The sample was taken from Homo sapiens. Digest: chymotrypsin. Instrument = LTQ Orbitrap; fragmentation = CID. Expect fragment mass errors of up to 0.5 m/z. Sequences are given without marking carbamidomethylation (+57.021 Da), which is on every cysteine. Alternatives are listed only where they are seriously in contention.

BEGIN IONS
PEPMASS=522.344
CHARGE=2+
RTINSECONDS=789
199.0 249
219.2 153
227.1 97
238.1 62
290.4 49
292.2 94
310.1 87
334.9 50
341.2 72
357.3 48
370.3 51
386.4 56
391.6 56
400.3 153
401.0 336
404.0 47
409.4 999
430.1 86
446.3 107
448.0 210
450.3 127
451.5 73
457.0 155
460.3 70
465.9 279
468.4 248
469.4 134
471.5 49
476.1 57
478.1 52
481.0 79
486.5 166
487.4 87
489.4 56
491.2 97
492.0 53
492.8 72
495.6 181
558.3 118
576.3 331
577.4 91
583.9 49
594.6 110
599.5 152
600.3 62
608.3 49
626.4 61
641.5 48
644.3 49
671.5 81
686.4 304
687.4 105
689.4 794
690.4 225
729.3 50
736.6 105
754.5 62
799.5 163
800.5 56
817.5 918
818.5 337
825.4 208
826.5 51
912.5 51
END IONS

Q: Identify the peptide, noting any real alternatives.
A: LIKLKSAASL 99%

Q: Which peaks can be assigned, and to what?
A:
m/z 199.0: a2
m/z 219.2: y2
m/z 227.1: b2
m/z 409.4: y8++
m/z 450.3: b4-H2O
m/z 465.9: y9++
m/z 468.4: b4
m/z 576.3: y6
m/z 577.4: y6 13C
m/z 689.4: y7
m/z 690.4: y7 13C
m/z 754.5: b7
m/z 799.5: y8-H2O
m/z 800.5: y8-H2O 13C
m/z 817.5: y8
m/z 818.5: y8 13C
m/z 825.4: b8
m/z 826.5: b8 13C

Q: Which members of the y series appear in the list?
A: y2, y6, y7, y8 and y9.

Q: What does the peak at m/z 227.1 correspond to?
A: The peak at m/z 227.1 comes from b2, that is, the first 2 residues (LI), charge 1+.

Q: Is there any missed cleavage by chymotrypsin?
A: n = 2; after L1 and L4.